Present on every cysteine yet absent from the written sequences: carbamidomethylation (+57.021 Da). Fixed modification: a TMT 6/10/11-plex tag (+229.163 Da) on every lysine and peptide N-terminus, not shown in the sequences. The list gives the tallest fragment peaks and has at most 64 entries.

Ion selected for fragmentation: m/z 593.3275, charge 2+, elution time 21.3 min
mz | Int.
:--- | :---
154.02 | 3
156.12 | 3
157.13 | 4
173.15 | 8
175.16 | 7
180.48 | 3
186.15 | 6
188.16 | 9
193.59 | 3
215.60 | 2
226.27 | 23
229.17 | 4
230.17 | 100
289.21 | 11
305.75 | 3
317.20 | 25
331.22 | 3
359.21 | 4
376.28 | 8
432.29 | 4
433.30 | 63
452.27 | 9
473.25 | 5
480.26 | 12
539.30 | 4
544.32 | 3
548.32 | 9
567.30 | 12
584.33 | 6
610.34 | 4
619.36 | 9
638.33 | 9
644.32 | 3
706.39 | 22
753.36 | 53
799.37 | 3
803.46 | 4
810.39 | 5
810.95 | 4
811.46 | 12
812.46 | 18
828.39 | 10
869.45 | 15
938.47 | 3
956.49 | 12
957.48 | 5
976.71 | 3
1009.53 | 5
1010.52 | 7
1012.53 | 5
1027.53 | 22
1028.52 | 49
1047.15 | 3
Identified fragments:
376.28	y1
433.30	y2
548.32	y3
619.36	y4
706.39	y5
869.45	y6
317.20	b1
480.26	b2
567.30	b3
638.33	b4
753.36	b5
810.39	b6
289.21	a1
452.27	a2
539.30	a3
610.34	a4
584.33	prec-18(2+)
230.17	whole tag
ID: SYSADGK
Confidence: confident, 99%
PTMs: only the fixed ones
Molecular formula: C46[13C]8H86N10[15N]2O17
Matched intensity: 59%
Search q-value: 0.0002
Taxon: Homo sapiens
Observed mass: 1184.640 Da
Order not shown by the fragments: none

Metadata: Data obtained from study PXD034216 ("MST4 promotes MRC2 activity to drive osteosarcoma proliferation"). Species of origin: Homo sapiens. The sample: strain: SaOS-2; material: osteosarcoma cells; tmt mix: MST4 overexpression and empty vector control, three replicates each. Peptides were produced with trypsin as the protease. Mass spectrometer: Orbitrap Fusion. Fragmentation method: HCD.